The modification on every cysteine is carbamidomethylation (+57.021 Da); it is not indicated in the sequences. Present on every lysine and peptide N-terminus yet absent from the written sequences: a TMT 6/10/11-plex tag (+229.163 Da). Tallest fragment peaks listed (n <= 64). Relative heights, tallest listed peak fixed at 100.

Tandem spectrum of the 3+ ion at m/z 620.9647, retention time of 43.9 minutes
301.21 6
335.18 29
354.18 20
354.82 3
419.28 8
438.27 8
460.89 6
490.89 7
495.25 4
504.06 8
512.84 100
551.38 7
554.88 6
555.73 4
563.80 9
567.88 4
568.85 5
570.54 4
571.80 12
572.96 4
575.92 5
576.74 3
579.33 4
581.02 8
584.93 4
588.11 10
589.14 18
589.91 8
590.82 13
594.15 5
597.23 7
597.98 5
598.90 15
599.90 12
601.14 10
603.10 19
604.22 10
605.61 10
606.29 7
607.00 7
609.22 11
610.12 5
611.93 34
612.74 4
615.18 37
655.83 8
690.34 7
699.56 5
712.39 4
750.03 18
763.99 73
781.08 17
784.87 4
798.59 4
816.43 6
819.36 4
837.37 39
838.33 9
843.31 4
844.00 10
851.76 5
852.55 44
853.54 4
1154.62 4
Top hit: AHIGNDTSESRECR
Posterior probability: 99%
Mods: only the fixed ones
Formula: C70[13C]4H122N25[15N]O28S
Theoretical neutral mass: 1859.8747 Da
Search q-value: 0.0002
Protein match: Protein-glutamine gamma-glutamyltransferase 2 (Tgm2, Q9WVJ6)
Position in protein: 493-506
Protein's organism: Rattus norvegicus
Observed mass: 1859.872 Da
Order not fixed by the main ion series: G4-N5, T7-E9, S10-R11
Ions assigned:
301.21 6 b1
335.18 29 y2
354.18 20 y5^2+
354.82 3 ?
419.28 8 ?
438.27 8 b2
460.89 6 ?
490.89 7 ?
495.25 4 ?
504.06 8 ?
512.84 100 y8^2+
551.38 7 b3
554.88 6 ?
555.73 4 ?
563.80 9 ?
567.88 4 ?
568.85 5 ?
570.54 4 y9^2+
571.80 12 ?
572.96 4 ?
575.92 5 ?
576.74 3 ?
579.33 4 ?
581.02 8 ?
584.93 4 ?
588.11 10 ?
589.14 18 ?
589.91 8 ?
590.82 13 ?
594.15 5 ?
597.23 7 ?
597.98 5 ?
598.90 15 ?
599.90 12 ?
601.14 10 ?
603.10 19 ?
604.22 10 ?
605.61 10 ?
606.29 7 ?
607.00 7 ?
609.22 11 ?
610.12 5 ?
611.93 34 ?
612.74 4 ?
615.18 37 precursor-18^3+
655.83 8 y11^2+
690.34 7 ?
699.56 5 b11^2+
712.39 4 y12^2+
750.03 18 ?
763.99 73 b12^2+
781.08 17 y13^2+
784.87 4 ?
798.59 4 ?
816.43 6 ?
819.36 4 ?
837.37 39 b6
838.33 9 b6 isotope
843.31 4 ?
844.00 10 b13^2+
851.76 5 ?
852.55 44 ?
853.54 4 ?
1154.62 4 b9

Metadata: The biological source of the sample is Rattus norvegicus. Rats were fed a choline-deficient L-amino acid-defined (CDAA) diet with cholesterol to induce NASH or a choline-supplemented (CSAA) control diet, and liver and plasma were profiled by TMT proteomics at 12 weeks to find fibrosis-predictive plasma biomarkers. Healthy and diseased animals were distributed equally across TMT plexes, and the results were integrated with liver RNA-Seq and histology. Sample details: strain: Han Wistar (RjHan:WI); time: 12 weeks on diet; diet: CDAA and CSAA animals mixed in one TMT plex. Digestion of the proteins employed trypsin. The mass spectrometer used was Orbitrap Fusion Lumos, with CID as the fragmentation method. The fragment scans are low resolution (about ±0.5 m/z).